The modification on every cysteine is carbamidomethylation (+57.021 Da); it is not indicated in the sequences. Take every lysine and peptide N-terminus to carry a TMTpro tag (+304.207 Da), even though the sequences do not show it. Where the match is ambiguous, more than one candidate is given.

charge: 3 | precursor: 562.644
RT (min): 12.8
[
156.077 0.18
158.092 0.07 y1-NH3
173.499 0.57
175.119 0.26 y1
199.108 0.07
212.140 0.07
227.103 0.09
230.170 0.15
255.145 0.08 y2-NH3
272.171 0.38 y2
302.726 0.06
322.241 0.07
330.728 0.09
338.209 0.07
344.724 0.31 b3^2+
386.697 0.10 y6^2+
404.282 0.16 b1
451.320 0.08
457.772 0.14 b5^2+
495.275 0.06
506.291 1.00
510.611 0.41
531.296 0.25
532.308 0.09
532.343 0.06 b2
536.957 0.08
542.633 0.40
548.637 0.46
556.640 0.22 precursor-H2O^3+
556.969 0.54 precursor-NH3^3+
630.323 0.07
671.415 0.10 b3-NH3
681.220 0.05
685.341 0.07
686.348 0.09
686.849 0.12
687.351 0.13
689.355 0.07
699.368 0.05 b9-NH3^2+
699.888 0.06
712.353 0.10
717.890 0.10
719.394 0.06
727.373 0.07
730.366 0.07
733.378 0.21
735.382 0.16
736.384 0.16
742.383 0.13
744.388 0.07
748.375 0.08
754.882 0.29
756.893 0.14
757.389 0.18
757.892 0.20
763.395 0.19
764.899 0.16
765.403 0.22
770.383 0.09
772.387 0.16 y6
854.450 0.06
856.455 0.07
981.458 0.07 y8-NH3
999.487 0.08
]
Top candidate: VQRPEPSCRPR (confidence 99%)
Chemical formula: C64[13C]7H121N23[15N]2O20S
Monoisotopic mass: 1684.9116 Da
Matched intensity: 26%
Cleavages seen: 6 of 10
Species: Rattus norvegicus
Observed mass: 1684.910 Da

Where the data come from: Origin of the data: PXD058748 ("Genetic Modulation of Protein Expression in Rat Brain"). Sample source (organism): Rattus norvegicus. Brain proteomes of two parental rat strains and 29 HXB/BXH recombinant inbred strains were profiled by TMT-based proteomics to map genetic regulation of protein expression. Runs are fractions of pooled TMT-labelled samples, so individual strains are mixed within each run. Proteolysis: trypsin. How were the spectra acquired? On Orbitrap Fusion, using HCD.